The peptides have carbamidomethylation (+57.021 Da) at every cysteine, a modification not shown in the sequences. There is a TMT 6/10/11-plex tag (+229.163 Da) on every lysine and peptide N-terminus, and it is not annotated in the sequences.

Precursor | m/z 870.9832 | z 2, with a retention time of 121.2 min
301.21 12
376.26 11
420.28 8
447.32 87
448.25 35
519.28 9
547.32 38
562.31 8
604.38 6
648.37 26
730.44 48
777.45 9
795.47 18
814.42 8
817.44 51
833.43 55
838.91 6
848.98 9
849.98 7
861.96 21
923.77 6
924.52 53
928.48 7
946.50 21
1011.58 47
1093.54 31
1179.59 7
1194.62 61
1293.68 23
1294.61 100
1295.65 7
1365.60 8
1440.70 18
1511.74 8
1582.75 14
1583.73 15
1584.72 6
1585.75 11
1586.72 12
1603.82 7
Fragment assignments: b1 301.21, y1 376.26, a2 420.28, y2 447.32, a3 519.28, b3 547.32, y3 562.31, b4 648.37, y5 730.44, b5-H2O 777.45, b5 795.47, y6 817.44, precursor-H2O++ 861.96, b6 924.52, y7-H2O 928.48, y7 946.50, b7 1011.58, y8 1093.54, b9 1179.59, y9 1194.62, y10 1293.68, b10 1294.61, b10 isotope 1295.65, b11 1365.60, y11 1440.70
Proposed sequence: AFVTFESPADAK
Confidence in the match: very strong, 99%
Elemental formula: C75[13C]8H127N15[15N]2O23
Mass error: +1.1 ppm
Intensity explained: 78%
Bond coverage: 10 of 11
Neutral mass: 1739.952 Da
Specificity: one end was not made by the enzyme

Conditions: Species of origin: Homo sapiens. The digest was prepared with trypsin. The spectra come from Orbitrap Fusion Lumos, and fragmentation was by CID. MS2 resolution: low (0.5 m/z tolerance).